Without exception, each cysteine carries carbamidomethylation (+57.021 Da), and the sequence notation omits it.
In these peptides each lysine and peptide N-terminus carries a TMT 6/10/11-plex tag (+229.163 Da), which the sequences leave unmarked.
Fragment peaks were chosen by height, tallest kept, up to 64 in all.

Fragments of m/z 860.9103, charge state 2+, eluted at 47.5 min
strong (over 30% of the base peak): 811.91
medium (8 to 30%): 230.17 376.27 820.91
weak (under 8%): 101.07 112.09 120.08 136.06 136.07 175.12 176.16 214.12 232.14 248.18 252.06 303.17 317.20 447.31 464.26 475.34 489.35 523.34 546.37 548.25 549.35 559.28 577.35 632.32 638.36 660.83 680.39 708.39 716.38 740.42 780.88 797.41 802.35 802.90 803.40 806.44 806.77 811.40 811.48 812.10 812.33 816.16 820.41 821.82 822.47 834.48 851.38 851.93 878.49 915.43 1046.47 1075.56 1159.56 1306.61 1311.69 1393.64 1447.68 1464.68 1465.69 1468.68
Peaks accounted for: imm Q (101.07) | imm R-NH3 (112.09) | imm F (120.08) | y1 (175.12) | cleaved tag (230.17) | y2 (232.14) | y3 (303.17) | b1 (317.20) | b2 (464.26) | y5 (548.25) | a3 (549.35) | b3 (577.35) | a4 (680.39) | b4 (708.39) | y8-H3PO4 (802.35) | precursor-H3PO4++ (811.91) | b6 (878.49) | y9-H3PO4 (915.43) | y10-H3PO4 (1046.47) | b8-H3PO4 (1075.56) | y11-H3PO4 (1159.56) | y12-H3PO4 (1306.61)
Rank 1: SFLMLGQS[Phospho]NMAGR (0.99)
Mods: phosphorylation on S8
Formula: C67[13C]4H119N19[15N]O23PS2
Matched intensity: 58%
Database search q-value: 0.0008
Protein: Acetylxylan esterase related enzyme (CA_C0529, Q97LM8)
Precursor neutral mass: 1719.806 Da
Residues whose order the peaks leave open: L5-G6, Q7-S8, N9-M10

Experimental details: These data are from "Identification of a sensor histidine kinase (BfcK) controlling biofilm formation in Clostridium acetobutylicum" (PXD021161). Species of origin: Clostridium acetobutylicum. Experimental condition: medium: P2 fermentation medium. Protease for the digest: trypsin. For these measurements the instrument was Q Exactive and fragmentation was done by HCD.